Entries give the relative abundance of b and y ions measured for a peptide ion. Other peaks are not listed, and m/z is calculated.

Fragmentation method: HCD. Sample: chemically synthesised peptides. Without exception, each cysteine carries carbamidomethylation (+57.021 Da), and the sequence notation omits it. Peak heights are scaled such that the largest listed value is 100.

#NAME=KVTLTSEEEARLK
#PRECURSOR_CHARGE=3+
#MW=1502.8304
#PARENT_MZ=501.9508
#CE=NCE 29
- (147.113 11) = y1
- (228.171 10) = b2
- (244.171 7) = y4^2
- (260.197 4) = y2
- (272.179 1) = b5^2
- (308.692 7) = y5^2
- (329.218 4) = b3
- (373.214 15) = y6^2
- (380.216 1) = b7^2
- (416.298 5) = y3
- (437.735 7) = y7^2
- (442.302 7) = b4
- (444.737 1) = b8^2
- (481.251 15) = y8^2
- (487.335 21) = y4
- (509.259 1) = b9^2
- (531.775 25) = y9^2
- (543.350 7) = b5
- (588.317 15) = y10^2
- (616.378 25) = y5
- (622.828 5) = b11^2
- (638.841 100) = y11^2
- (679.370 10) = b12^2
- (688.375 56) = y12^2
- (745.420 20) = y6
- (759.425 9) = b7
- (874.463 6) = y7
- (888.467 4) = b8
- (961.495 8) = y8
- (1017.510 2) = b9
- (1062.543 9) = y9
- (1175.627 2) = y10

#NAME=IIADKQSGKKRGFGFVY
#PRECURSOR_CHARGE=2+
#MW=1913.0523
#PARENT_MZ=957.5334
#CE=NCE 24
- (227.175 7) = b2
- (413.239 6) = b4
- (541.334 6) = b5
- (669.393 9) = b6
- (715.417 11) = b13^2
- (743.928 5) = b14^2
- (751.417 79) = y13^2
- (756.425 4) = b7
- (808.931 13) = y14^2
- (817.462 25) = b15^2
- (844.449 32) = y15^2
- (845.430 8) = y7
- (866.996 100) = b16^2
- (900.991 10) = y16^2
- (941.541 7) = b9
- (973.525 10) = y8
- (1069.636 7) = b10
- (1158.642 6) = y10
- (1225.738 4) = b11
- (1245.674 18) = y11
- (1373.732 12) = y12

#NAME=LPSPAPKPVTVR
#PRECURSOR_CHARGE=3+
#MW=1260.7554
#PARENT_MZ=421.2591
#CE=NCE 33
- (175.119 20) = y1
- (211.144 16) = b2
- (274.187 2) = y2
- (286.182 32) = y5^2
- (298.176 4) = b3
- (350.229 3) = y6^2
- (375.235 16) = y3
- (398.756 51) = y7^2
- (434.274 23) = y8^2
- (466.266 4) = b5
- (474.303 13) = y4
- (482.801 100) = y9^2
- (526.317 71) = y10^2
- (571.356 90) = y5
- (574.843 46) = y11^2
- (699.451 5) = y6
- (796.504 54) = y7
- (867.541 9) = y8
- (964.594 10) = y9

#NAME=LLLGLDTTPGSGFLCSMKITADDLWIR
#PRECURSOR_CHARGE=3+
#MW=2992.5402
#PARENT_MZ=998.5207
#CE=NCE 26
- (175.119 5) = y1
- (227.175 31) = b2
- (288.203 1) = y2
- (340.259 4) = b3
- (397.281 16) = b4
- (510.365 5) = b5
- (587.366 7) = y4
- (625.392 6) = b6
- (702.393 4) = y5
- (726.440 2) = b7
- (817.420 2) = y6
- (827.487 4) = b8
- (861.439 2) = y14^2
- (888.457 3) = y7
- (963.484 5) = y16^2
- (989.505 10) = y8
- (1035.511 3) = y18^2
- (1084.037 100) = y19^2
- (1102.589 5) = y9
- (1134.561 20) = y20^2
- (1185.085 19) = y21^2
- (1230.684 2) = y10
- (1242.599 28) = y22^2
- (1299.141 6) = y23^2
- (1327.651 23) = y24^2
- (1361.725 2) = y11
- (1384.193 6) = y25^2

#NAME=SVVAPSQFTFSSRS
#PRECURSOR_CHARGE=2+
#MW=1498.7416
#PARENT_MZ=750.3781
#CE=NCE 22
- (187.108 25) = b2
- (262.151 2) = y2
- (286.176 60) = b3
- (349.183 2) = y3
- (357.213 44) = b4
- (436.215 6) = y4
- (454.266 1) = b5
- (541.298 1) = b6
- (572.275 80) = y10^2
- (583.283 4) = y5
- (607.794 55) = y11^2
- (657.328 27) = y12^2
- (669.357 3) = b7
- (684.331 7) = y6
- (697.857 4) = b13^2
- (706.862 1) = y13^2
- (816.425 2) = b8
- (831.400 7) = y7
- (917.473 2) = b9
- (959.458 3) = y8
- (1046.490 6) = y9
- (1064.541 1) = b10
- (1143.543 100) = y10
- (1151.573 1) = b11
- (1214.580 23) = y11
- (1313.648 7) = y12

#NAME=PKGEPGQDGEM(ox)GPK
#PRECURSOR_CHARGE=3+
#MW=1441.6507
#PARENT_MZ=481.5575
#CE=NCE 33
- (147.113 15) = y1
- (226.155 29) = b2
- (244.166 14) = y2
- (255.140 13) = b5^2
- (283.650 26) = b6^2
- (301.187 38) = y3
- (347.680 33) = b7^2
- (375.160 7) = y7^2
- (405.193 25) = b8^2
- (412.219 39) = b4
- (448.222 34) = y4
- (498.225 7) = b10^2
- (516.227 14) = y10^2
- (566.293 32) = b6
- (577.265 11) = y5
- (634.286 76) = y6
- (673.306 37) = y13^2
- (694.352 15) = b7
- (749.313 100) = y7
- (877.372 9) = y8

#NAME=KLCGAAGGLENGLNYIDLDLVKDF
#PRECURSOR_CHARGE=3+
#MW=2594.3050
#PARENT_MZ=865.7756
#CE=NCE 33
- (166.086 36) = y1
- (242.186 6) = b2
- (281.113 12) = y2
- (402.217 8) = b3
- (409.208 100) = y3
- (508.277 26) = y4
- (530.276 14) = b5
- (564.777 9) = b12^2
- (601.313 25) = b6
- (621.361 10) = y5
- (658.334 12) = b7
- (715.356 41) = b8
- (736.388 21) = y6
- (759.872 4) = b15^2
- (828.440 44) = b9
- (849.472 16) = y7
- (957.482 44) = b10
- (964.499 39) = y8
- (1071.525 3) = b11
- (1077.583 23) = y9
- (1128.547 7) = b12
- (1240.646 10) = y10
- (1241.631 5) = b13
- (1354.689 6) = y11
- (1355.674 4) = b14

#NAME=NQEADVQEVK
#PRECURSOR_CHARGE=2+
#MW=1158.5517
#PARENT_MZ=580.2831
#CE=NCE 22
- (147.113 14) = y1
- (243.109 94) = b2
- (246.181 15) = y2
- (372.151 30) = b3
- (375.224 10) = y3
- (394.711 1) = y7^2
- (443.188 9) = b4
- (459.232 1) = y8^2
- (503.282 17) = y4
- (523.262 15) = y9^2
- (558.215 5) = b5
- (602.351 13) = y5
- (657.284 4) = b6
- (717.378 27) = y6
- (785.342 2) = b7
- (788.415 58) = y7
- (917.457 100) = y8
- (1013.453 4) = b9
- (1045.516 1) = y9

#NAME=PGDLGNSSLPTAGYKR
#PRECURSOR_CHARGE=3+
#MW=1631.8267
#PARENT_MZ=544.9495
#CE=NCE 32
- (155.081 9) = b2
- (175.119 12) = y1
- (270.108 10) = b3
- (297.672 3) = y5^2
- (348.195 4) = y6^2
- (383.193 4) = b4
- (396.722 51) = y7^2
- (453.264 4) = y8^2
- (523.299 13) = y4
- (554.257 8) = b6
- (594.336 20) = y5
- (625.828 6) = y12^2
- (641.289 7) = b7
- (682.370 3) = y13^2
- (695.383 24) = y6
- (728.321 12) = b8
- (768.394 10) = y15^2
- (792.436 100) = y7
- (841.405 9) = b9